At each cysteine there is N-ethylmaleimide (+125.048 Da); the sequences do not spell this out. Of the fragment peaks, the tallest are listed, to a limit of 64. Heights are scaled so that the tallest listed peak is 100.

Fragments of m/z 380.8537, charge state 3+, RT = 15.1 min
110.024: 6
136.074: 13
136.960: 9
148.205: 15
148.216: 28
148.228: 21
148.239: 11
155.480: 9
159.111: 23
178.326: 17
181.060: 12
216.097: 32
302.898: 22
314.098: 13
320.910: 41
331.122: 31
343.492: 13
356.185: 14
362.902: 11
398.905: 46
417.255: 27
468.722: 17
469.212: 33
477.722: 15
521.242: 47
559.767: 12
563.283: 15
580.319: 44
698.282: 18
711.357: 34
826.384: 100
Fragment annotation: y3 +NRK = 417.255 | y4 +Y = 580.319 | y5 +M = 711.357 | y5++ = 356.185 | y6 +D = 826.384 | y7++ +Q = 477.722 | y8++ +S = 521.242 | y4-NH3 = 563.283 | y7-H2O++ = 468.722 | y7-NH3++ = 469.212 | a2 = 159.111 | internal SQ = 216.097 | internal SQD = 331.122 | imm(Y) = 136.074
Candidates, best first:
#1 VSQDMYNRK - 0.99
Chemical formula: C47H77N15O16S
Error: -0.1 ppm
Explained intensity: 59%
Cleavages seen: 6 of 8
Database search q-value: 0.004

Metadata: The study's record names Yarrowia lipolytica and Rhodotorula toruloides. Sample details: strain: IFO0880; material: cells; method: label-free data-dependent acquisition, Orbitrap Fusion Lumos. The protease here was trypsin. The fragmentation method was HCD.